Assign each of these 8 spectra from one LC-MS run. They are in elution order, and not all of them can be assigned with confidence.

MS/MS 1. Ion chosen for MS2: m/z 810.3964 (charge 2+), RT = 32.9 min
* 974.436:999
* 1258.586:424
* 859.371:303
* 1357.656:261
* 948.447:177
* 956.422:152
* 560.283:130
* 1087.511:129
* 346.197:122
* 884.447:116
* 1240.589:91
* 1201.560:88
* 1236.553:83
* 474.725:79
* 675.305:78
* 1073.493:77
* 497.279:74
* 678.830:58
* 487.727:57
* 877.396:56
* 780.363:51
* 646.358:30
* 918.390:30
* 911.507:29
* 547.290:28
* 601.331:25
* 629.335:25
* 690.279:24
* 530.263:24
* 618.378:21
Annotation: 560.283 = y5+, 675.305 = y6+ +D, 877.396 = y7+ +W[+15.9949], 974.436 = y8+ +P, 487.727 = y8++, 1087.511 = y9+ +L, 1201.560 = y10+ +N, 1258.586 = y11+ +G, 1357.656 = y12+ +V, 646.358 = b6+, 859.371 = y7-H2O+, 956.422 = y8-H2O+, 1240.589 = y11-H2O+, 629.335 = b6-NH3+
Candidate: VYVGNLPW[+15.9949]DVDNGR - 0.70

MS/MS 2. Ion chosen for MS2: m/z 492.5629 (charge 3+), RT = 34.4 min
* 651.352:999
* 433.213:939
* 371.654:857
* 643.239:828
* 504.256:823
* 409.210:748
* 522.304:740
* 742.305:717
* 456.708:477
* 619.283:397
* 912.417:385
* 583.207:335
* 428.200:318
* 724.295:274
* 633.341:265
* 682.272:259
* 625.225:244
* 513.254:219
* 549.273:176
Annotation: 433.213 = y4+, 504.256 = y5+ +A, 643.239 = y6+ +D[+23.9581], 742.305 = y7+ +V, 371.654 = y7++, 428.200 = y8++ +I, 625.225 = y6-H2O+, 724.295 = y7-H2O+
Candidate: GGYEITIVDASNGR with an aluminium ion in place of three protons (+23.958 Da) (unlocalised) - 0.40

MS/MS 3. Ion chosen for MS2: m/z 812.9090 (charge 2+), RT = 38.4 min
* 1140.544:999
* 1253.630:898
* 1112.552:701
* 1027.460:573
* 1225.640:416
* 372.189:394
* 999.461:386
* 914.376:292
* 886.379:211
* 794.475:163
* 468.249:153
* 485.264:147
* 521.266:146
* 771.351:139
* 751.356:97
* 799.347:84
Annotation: 799.347 = y7+, 914.376 = y8+ +D, 1027.460 = y9+ +L, 1140.544 = y10+ +I, 1253.630 = y11+ +I, 372.189 = b4+, 468.249 = b5-NH3+
Candidate: GSNIIILDS[+27.9949]YTDSAK - 0.25; alternatively GSNIIILDSYTDS[+27.9949]AK - 0.05

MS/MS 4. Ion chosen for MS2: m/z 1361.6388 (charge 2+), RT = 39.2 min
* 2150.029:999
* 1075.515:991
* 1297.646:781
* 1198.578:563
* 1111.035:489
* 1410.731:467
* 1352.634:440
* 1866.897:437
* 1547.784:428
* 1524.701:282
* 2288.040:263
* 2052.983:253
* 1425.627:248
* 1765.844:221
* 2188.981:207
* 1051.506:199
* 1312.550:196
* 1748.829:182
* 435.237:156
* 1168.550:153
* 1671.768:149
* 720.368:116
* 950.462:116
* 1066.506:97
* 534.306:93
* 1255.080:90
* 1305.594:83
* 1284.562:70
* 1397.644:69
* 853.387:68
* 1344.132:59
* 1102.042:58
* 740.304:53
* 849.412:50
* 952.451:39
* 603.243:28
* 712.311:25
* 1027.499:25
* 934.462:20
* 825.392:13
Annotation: 435.237 = y3+ +PYR, 534.306 = y4+ +V, 720.368 = y6+ +GE, 849.412 = y7+ +E, 950.462 = y8+ +T, 1051.506 = y9+ +T, 1198.578 = y10+ +F, 1297.646 = y11+ +V, 1410.731 = y12+ +I, 1547.784 = y13+ +H, 1866.897 = y15+ +TW[+31.9898], 2052.983 = y17+ +GE, 2150.029 = y18+ +P, 1075.515 = y18++, 1111.035 = y19++ +A, 1168.550 = y20++ +D, 1312.550 = b12+, 1425.627 = b13+ +I, 1524.701 = b14+ +V, 1671.768 = b15+ +F, 2188.981 = b20+, 2288.040 = b21+ +V, 1748.829 = y14-NH3+, 1066.506 = y18-H2O++, 1284.562 = a12+, 1397.644 = a13+, 1352.634 = precursor-H2O++, 603.243 = internal PGETW[+31.9898], 740.304 = internal PGETW[+31.9898]H
Candidate: ITGDDAPGETW[+31.9898]HIVFTTEGEVPYR - 0.90
Formula: C121H176N30O42

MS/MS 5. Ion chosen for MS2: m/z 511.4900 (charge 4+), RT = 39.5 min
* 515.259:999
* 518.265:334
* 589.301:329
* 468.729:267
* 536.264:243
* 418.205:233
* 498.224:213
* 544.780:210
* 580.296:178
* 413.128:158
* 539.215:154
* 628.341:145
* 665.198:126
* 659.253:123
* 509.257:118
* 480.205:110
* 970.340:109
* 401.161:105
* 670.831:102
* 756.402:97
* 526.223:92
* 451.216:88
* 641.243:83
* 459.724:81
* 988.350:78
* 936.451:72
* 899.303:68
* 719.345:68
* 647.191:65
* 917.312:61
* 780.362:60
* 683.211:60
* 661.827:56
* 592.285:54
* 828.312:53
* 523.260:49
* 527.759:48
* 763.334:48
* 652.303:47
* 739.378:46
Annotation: 418.205 = y4+, 515.259 = y5+ +P, 628.341 = y6+ +L, 756.402 = y7+ +Q, 683.211 = b6+, 917.312 = b8+ +YA, 988.350 = b9+ +A, 739.378 = y7-NH3+, 665.198 = b6-H2O+, 899.303 = b8-H2O+, 970.340 = b9-H2O+
Candidate: EEDGIDYAAVTVQLPGGER and an aluminium ion in place of three protons (+23.958 Da), position not fixed by the fragments - 0.40

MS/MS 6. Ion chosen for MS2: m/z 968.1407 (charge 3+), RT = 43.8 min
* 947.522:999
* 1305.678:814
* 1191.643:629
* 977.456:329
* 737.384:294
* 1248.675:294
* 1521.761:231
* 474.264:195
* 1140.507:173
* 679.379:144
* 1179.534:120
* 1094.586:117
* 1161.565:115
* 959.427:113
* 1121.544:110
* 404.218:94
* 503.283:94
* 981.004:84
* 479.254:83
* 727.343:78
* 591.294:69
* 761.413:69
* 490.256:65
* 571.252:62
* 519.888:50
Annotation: 404.218 = y3+ +QEK, 503.283 = y4+ +V, 737.384 = y6+ +SF, 947.522 = y8+ +PL, 474.264 = y8++, 1094.586 = y9+ +F, 1191.643 = y10+ +P, 1248.675 = y11+ +G, 1305.678 = y12+ +G, 1140.507 = b12+, 959.427 = b11-H2O+
Candidate: TVGSTGM[+15.9949]AAGQYVDLEGGPFPLSFVQEK selected as M+1 - 0.90
Formula: C129H197N31O43S

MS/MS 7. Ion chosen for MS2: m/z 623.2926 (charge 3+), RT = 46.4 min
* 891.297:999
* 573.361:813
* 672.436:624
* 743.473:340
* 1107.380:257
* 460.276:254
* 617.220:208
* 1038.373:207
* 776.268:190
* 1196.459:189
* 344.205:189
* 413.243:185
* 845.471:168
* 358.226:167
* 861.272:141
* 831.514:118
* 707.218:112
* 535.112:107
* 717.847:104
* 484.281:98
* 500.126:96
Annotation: 460.276 = y4+, 573.361 = y5+ +I, 672.436 = y6+ +V, 743.473 = y7+ +A, 776.268 = b7+, 891.297 = b8+ +D, 1038.373 = b9+ +F, 1107.380 = b10-H2O+, 413.243 = internal AVIE
Candidate: SYGLSDEDFSAVIEALK with an aluminium ion in place of three protons (+23.958 Da) (unlocalised) - 0.40

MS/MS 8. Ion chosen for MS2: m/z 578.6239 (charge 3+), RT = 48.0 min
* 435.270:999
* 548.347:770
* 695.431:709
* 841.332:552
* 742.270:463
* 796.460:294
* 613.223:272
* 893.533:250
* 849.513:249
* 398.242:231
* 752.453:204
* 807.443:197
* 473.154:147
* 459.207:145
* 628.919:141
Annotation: 435.270 = y3+ +FIR, 548.347 = y4+ +L, 695.431 = y5+ +F, 796.460 = y6+ +T, 893.533 = y7+ +P, 613.223 = b5+, 742.270 = b6+ +E, 841.332 = b7+ +V
Candidate: DM[+15.9949]NVIEVPTFLFIR plus an aluminium ion in place of three protons (+23.958 Da), site not determined - 0.90

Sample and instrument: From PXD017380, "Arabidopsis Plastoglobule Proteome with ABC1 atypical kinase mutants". Sample species: Arabidopsis thaliana. The sample: strain: Col-0; time: 2.5 weeks growth; medium: soil, 16 hour photoperiod. Peptides were produced with trypsin as the protease. Spectrometer: Q Exactive.